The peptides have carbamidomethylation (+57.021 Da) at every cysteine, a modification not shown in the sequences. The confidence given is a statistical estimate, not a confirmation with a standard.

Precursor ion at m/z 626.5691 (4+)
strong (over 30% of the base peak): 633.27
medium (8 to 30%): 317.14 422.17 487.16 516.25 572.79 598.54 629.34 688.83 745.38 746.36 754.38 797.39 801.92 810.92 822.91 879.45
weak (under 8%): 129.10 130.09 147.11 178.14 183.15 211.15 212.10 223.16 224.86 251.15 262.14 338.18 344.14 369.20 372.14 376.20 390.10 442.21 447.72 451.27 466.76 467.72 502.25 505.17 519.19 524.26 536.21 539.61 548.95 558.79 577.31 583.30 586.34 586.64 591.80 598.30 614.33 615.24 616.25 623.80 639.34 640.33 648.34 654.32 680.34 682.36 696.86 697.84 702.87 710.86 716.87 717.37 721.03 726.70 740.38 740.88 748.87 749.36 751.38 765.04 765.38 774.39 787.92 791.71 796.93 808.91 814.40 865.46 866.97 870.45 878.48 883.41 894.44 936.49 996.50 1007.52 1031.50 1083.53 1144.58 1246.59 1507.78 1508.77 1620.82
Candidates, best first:
1. LPDERGPLEHLYSLHIPNCDK: 0.99
Mods: only the fixed ones | Chemical formula: C110H171N31O34S | Matched intensity: 68% | Cleavages seen: 17 of 20 | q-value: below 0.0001 | From protein: Insulin-like growth factor-binding protein 2 (IGFBP2, P18065) | Organism: Homo sapiens | Residues the ladder does not order: E4-P7
Peak assignments:
633.27 y5+
745.38 b13-H2O++
746.36 y6+
754.38 b13++
572.79 b10++
797.39 y20+++
801.92 b14-H2O++
879.45 b15++
487.16 internal PNCD
317.14 y5++
810.92 b14++
422.17 y3+
629.34 b11++
710.86 b12++
536.21 y4+
1007.52 b9+
726.70 y18+++
372.14 internal PNC
765.38 b7+
883.41 y7+
616.25 y5-NH3+
251.15 internal HL
586.64 b15+++
1246.59 y10+
680.34 y11++
223.16 internal HL-CO
147.11 y1+
212.10 internal PN
262.14 y2+
765.04 y19+++
623.80 y10++
442.21 y7++
748.87 y12++
1620.82 b14+
1083.53 y9+
183.15 a2+
211.15 b2+
1144.58 b10+
130.09 y1-NH3+
519.19 y4-NH3+
129.10 y1-H2O+
451.27 internal SLHI
1507.78 b13+
870.45 b15-H2O++
996.50 y8+
878.48 b8+
338.18 internal SLH

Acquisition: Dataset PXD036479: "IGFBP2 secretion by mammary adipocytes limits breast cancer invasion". The material is from Homo sapiens. The sample: material: conditioned medium; extract: GFP-trap immunoprecipitation after DTBP cross-linking. Enzyme: trypsin. Instrument used: Q Exactive HF. Fragmentation used: HCD.